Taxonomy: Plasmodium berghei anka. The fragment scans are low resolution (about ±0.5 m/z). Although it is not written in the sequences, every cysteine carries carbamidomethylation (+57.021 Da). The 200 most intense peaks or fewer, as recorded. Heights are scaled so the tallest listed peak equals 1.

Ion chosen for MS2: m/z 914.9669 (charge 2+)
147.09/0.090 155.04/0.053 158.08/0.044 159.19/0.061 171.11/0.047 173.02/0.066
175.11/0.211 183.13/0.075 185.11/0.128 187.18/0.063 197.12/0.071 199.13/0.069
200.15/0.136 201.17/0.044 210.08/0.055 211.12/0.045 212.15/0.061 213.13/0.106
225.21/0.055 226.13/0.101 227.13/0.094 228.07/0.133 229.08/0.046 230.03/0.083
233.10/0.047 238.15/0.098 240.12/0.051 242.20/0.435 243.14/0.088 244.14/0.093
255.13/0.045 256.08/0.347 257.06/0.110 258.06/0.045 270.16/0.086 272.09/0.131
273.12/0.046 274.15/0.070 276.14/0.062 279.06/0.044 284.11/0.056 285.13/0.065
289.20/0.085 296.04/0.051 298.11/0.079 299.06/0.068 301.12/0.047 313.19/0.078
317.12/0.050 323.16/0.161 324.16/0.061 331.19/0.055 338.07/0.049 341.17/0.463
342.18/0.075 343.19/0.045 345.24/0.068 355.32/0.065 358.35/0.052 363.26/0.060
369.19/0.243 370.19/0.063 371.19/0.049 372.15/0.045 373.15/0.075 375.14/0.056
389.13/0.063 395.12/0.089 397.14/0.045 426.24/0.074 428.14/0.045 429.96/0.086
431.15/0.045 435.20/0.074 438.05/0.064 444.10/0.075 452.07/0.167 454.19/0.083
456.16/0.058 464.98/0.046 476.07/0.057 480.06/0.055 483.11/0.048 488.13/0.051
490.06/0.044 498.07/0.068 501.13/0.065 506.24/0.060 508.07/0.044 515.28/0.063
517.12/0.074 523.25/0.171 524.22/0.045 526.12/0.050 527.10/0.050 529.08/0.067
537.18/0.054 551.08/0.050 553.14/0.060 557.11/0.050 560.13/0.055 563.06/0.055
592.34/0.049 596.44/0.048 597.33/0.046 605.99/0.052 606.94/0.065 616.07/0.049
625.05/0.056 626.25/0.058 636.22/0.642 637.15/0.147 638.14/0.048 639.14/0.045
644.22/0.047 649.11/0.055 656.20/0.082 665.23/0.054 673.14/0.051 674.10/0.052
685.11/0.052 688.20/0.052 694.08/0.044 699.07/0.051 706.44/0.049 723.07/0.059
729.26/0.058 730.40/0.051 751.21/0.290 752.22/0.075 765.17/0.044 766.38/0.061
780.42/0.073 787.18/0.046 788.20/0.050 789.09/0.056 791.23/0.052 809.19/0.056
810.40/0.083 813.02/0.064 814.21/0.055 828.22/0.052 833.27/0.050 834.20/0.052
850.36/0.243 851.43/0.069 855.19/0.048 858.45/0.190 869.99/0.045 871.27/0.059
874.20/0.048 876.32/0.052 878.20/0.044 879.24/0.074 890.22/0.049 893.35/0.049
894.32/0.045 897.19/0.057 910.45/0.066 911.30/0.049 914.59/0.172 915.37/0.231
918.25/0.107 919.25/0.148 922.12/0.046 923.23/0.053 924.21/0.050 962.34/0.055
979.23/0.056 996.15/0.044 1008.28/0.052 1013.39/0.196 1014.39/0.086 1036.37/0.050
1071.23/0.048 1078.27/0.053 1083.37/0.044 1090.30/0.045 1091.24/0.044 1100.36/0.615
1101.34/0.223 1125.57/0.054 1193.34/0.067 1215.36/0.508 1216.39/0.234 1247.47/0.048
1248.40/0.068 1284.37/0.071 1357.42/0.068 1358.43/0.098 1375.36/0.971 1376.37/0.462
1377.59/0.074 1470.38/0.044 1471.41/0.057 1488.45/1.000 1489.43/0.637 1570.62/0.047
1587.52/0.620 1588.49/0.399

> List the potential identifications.
IKVLCDSYVDLAYNR (high, 99%)

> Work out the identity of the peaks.
- y1+, 175.11
- b2+, 242.20
- y2-NH3+, 272.09
- y2+, 289.20
- a3+, 313.19
- b3-H2O+, 323.16
- b3+, 341.17
- y3+, 452.07
- b4+, 454.19
- y4+, 523.25
- y4+ isotope, 524.22
- y5+, 636.22
- y5+ isotope, 637.15
- b6+, 729.26
- y6+, 751.21
- y6+ isotope, 752.22
- y7+, 850.36
- y7+ isotope, 851.43
- y14++, 858.45
- b8-NH3+, 962.34
- y8+, 1013.39
- y8+ isotope, 1014.39
- y9+, 1100.36
- y9+ isotope, 1101.34
- y10+, 1215.36
- y10+ isotope, 1216.39
- y11-H2O+, 1357.42
- y11-NH3+, 1358.43
- y11+, 1375.36
- y11+ isotope, 1376.37
- y12+, 1488.45
- y12+ isotope, 1489.43
- y13+, 1587.52
- y13+ isotope, 1588.49

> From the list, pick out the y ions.
y1, y2, y3, y4, y5, y6, y7, y8, y9, y10, y11, y12, y13 and y14.

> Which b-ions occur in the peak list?
b2, b3, b4 and b6.